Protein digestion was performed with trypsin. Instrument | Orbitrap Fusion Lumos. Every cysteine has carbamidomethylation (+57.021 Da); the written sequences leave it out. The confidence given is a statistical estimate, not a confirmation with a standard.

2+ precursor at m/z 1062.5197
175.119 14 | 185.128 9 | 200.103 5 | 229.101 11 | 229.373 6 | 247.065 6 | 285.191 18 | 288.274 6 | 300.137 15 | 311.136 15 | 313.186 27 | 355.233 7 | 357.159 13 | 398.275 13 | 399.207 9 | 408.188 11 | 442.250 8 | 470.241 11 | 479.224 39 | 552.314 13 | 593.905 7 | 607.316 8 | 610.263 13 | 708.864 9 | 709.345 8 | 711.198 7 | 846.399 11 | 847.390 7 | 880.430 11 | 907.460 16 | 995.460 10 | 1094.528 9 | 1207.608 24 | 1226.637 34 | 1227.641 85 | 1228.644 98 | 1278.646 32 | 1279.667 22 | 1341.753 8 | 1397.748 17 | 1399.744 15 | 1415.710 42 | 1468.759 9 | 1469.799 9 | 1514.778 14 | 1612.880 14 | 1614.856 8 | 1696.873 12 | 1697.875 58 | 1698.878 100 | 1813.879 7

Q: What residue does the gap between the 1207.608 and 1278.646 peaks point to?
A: The spacing of 71.038 matches alanine (A), whose residue mass is 71.037.

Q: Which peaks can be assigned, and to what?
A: 175.12: y(1)+, 300.14: int PAM, 311.14: b(3)+, 399.21: int PAMV, 408.19: b(4)+, 479.22: b(5)+, 607.32: y(5)+, 610.26: b(6)+, 709.35: b(7)+, 846.40: b(8)+, 880.43: y(7)+, 907.46: y(16)++, 995.46: y(8)+, 1094.53: y(9)+, 1207.61: y(10)+, 1278.65: y(11)+, 1415.71: y(12)+, 1514.78: y(13)+, 1813.88: y(16)+

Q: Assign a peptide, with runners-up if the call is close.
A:
1) [-17.0265]-QAQPAMVHALVDCLGEFVR - 0.99

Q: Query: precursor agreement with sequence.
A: By calculation the m/z is 1062.5219, which means an error of -2.1 ppm.

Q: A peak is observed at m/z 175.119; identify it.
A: For m/z 175.119, the assignment is y(1)+: the last residue (R), charge 1+.